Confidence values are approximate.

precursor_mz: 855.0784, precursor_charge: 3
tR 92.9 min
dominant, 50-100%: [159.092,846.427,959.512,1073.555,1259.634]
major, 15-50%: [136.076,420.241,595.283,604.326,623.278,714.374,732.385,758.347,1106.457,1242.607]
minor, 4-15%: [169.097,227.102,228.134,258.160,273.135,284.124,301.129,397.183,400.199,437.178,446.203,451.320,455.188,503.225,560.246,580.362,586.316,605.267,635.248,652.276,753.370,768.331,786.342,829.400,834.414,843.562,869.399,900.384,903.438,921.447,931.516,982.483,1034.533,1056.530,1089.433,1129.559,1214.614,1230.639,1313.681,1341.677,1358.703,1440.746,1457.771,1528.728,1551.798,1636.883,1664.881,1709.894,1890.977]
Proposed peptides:
1) [+304.2071]-DPSQNINWVVPEGGGGPAYNGM: highly likely, 90%
PTMs: a TMTpro tag on the N-terminus
Formula: C106[13C]7H168N28[15N]2O36S
Precursor mass error: -0.0 ppm
Bonds covered: 10 of 21
Protein's organism: Rattus norvegicus
Peak annotations: 652.28 is y6, 1106.46 is y12, 420.24 is b1, 604.33 is b3, 732.39 is b4, 846.43 is b5, 959.51 is b6, 1073.56 is b7, 1259.63 is b8, 1358.70 is b9, 1457.77 is b10, 635.25 is y6-NH3, 1089.43 is y12-NH3, 586.32 is b3-H2O, 714.37 is b4-H2O, 829.40 is b5-NH3, 1056.53 is b7-NH3, 1242.61 is b8-NH3, 1341.68 is b9-NH3, 1440.75 is b10-NH3, 931.52 is a6, 169.10 is int PA, 227.10 is int PE, 228.13 is int NI, 273.14 is int NW-CO, 284.12 is int PEG, 301.13 is int NW, 400.20 is int NWV, 446.20 is int PAYN, 455.19 is int PEGGGG, 503.23 is int PAYNG, 136.08 is immonium Y, 159.09 is immonium W

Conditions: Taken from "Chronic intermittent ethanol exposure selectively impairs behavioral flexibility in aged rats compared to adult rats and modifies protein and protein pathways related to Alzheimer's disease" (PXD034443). Biological source: Rattus norvegicus. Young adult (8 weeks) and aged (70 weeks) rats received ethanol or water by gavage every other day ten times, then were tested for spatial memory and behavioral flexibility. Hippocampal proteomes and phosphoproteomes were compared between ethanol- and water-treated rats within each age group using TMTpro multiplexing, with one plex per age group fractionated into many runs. Conditions of this sample: material: hippocampus; time: young adult (8 weeks old at start); tmt mix: ethanol gavage and water gavage rats; fraction: 20. Protease for the digest: trypsin. The measurements were made on Q Exactive HF.